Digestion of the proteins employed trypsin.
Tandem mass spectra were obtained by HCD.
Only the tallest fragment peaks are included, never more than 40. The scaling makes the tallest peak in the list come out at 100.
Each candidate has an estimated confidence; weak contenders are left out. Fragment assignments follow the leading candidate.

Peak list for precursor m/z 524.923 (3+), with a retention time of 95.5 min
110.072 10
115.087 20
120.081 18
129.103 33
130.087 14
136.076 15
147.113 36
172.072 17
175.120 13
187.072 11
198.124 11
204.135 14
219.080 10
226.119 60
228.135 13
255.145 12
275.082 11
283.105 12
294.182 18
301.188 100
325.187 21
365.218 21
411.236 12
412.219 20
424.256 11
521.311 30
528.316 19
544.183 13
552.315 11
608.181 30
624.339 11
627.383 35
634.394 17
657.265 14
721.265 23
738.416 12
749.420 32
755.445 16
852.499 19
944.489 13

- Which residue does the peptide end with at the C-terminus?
  K = lysine.

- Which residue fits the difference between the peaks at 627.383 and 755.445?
  Between the peaks lies a gap of 128.062, matching glutamine (Q), for which the residue mass is 128.059.

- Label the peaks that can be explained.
  y1	147.113
y2	204.135
y3	301.188
y5	528.316
y6	627.383
y7	755.445
y8	852.499
b2	219.080
b6	608.181
b7	721.265
y1-H2O	129.103
y1-NH3	130.087
y4-H2O	411.236
y4-NH3	412.219
y7-NH3	738.416
b6-CH4SO	544.183
b7-CH4SO	657.265
internal-AD	187.072
internal-PQ-CO	198.124
internal-PQ	226.119
internal-QV	228.135
internal-C(cam)GG	275.082
internal-PQV	325.187
internal-PQVV	424.256
internal-PQVVQ	552.315

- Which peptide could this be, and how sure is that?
  M(ox)ADC(cam)GGLPQVVQPGK
Confidence: 99%

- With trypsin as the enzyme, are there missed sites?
  No missed cleavages.

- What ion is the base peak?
  At m/z 301.188: y3, corresponding to the last 3 residues (PGK), charge 1+.

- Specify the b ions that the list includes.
  b2, b6 and b7.